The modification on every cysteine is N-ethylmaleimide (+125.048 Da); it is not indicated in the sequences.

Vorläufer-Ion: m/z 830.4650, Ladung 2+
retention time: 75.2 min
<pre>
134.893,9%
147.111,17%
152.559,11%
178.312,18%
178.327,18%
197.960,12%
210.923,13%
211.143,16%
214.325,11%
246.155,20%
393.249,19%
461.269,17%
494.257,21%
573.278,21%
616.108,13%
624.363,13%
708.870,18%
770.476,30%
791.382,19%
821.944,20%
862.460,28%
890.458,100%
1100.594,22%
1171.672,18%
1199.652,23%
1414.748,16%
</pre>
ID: RMAVDFAVPLVTNVK, probability 99%
Elemental formula: C75H126N20O20S
Calculated mass: 1658.9178 Da
Backbone bonds with an ion: 8 of 14
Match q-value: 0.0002
What each peak is: 147.11 y1 +K, 461.27 y4 +TNV, 770.48 y7 +PLV, 573.28 b5, 791.38 b7 +FA, 890.46 b8 +V, 494.26 b9++ +P, 1100.59 b10 +L, 1199.65 b11 +V, 1414.75 b13 +TN, 862.46 a8, 821.94 precursor-NH3++, 211.14 internal PL

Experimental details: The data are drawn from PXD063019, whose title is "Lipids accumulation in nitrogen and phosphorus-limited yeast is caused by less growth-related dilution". The study covers Yarrowia lipolytica and Rhodotorula toruloides. The sample: strain: IFO0880; material: cells; method: label-free data-dependent acquisition, Orbitrap Fusion Lumos. Protease: trypsin. Peptides were fragmented with HCD.